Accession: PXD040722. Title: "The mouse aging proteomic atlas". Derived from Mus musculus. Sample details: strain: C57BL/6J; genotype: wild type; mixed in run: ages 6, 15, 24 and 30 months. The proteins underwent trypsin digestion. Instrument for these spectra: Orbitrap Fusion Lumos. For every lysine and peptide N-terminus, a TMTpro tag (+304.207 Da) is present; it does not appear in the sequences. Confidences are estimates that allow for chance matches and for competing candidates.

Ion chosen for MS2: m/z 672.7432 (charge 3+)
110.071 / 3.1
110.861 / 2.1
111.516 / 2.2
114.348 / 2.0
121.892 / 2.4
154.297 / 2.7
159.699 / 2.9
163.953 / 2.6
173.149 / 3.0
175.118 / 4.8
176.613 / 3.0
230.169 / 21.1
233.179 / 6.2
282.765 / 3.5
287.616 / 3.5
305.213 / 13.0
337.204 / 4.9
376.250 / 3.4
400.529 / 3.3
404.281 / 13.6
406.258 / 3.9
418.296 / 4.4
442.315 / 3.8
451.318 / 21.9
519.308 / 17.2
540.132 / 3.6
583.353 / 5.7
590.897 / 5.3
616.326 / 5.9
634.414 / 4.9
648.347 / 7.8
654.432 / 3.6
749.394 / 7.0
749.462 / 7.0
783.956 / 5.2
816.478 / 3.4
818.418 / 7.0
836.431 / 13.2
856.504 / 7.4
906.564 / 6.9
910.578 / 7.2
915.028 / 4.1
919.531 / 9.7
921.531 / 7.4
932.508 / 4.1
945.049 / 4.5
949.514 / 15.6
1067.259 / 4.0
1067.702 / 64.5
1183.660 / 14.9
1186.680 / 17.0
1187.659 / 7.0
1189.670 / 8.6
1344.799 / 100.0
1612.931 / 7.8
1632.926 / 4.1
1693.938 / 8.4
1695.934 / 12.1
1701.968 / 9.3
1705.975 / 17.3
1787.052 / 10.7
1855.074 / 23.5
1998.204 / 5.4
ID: VDETSLPSKK (prob. 0.99)
Modified residues: only the fixed ones; Calculated monoisotopic mass: 2015.2084 Da; Error: -0.3 ppm; Explained intensity: 34%; Backbone bonds with an ion: 8 of 9; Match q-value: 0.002; Observed mass: 2015.208 Da; Order taken from the database: P7-S8
Peak labels:
* 305.213 = intact tag
* 404.281 = b1
* 442.315 = y2++
* 451.318 = y1
* 519.308 = b2
* 590.897 = y5++
* 634.414 = y6++
* 648.347 = b3
* 749.394 = b4
* 749.462 = y8++
* 818.418 = b5-H2O
* 836.431 = b5
* 949.514 = b6
* 1067.702 = y4
* 1612.931 = y9